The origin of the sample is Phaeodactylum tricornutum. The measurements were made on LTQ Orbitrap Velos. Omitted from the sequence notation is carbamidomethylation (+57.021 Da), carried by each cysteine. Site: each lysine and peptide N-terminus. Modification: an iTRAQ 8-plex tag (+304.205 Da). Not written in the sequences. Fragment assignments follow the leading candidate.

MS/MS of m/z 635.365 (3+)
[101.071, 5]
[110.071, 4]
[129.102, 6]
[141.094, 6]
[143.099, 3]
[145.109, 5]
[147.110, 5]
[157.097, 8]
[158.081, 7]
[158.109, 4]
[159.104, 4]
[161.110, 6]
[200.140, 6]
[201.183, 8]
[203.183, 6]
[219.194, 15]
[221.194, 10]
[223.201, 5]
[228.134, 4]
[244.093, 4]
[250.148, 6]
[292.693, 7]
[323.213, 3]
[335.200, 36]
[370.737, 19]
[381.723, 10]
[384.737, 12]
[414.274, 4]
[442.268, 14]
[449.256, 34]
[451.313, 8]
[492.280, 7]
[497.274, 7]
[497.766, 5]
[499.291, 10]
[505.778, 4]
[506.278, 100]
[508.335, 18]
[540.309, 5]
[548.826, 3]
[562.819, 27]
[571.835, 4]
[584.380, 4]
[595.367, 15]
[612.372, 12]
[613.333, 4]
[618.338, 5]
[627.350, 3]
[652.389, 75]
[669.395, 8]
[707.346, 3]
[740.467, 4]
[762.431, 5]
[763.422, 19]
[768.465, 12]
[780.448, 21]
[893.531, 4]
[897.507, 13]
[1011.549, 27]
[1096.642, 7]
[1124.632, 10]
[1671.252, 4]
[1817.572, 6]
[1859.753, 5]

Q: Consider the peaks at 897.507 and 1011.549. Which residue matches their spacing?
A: A gap of 114.042 fits asparagine (N), residue mass 114.043.

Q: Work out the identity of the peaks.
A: 451.31 = y1+, 508.34 = y2+, 595.37 = y3+, 652.39 = y4+, 780.45 = y5+, 893.53 = y6+, 618.34 = y9++, 442.27 = b1+, 499.29 = b2+, 250.15 = b2++, 612.37 = b3+, 669.40 = b4+, 335.20 = b4++, 768.47 = b5+, 384.74 = b5++, 897.51 = b6+, 449.26 = b6++, 1011.55 = b7+, 506.28 = b7++, 1124.63 = b8+, 562.82 = b8++, 762.43 = y5-H2O+, 763.42 = y5-NH3+, 381.72 = y5-H2O++, 497.27 = b7-H2O++, 497.77 = b7-NH3++, 414.27 = a1+, 584.38 = a3+, 740.47 = a5+, 1096.64 = a8+, 129.10 = internal-GV-CO, 157.10 = internal-GV, 200.14 = internal-NL-CO, 228.13 = internal-NL, 244.09 = internal-EN, 101.07 = imm. Q, 110.07 = imm. H

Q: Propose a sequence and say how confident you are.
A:
1. HGIGVENLQGSGK (99%)

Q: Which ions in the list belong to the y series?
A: y1, y2, y3, y4, y5, y6 and y9.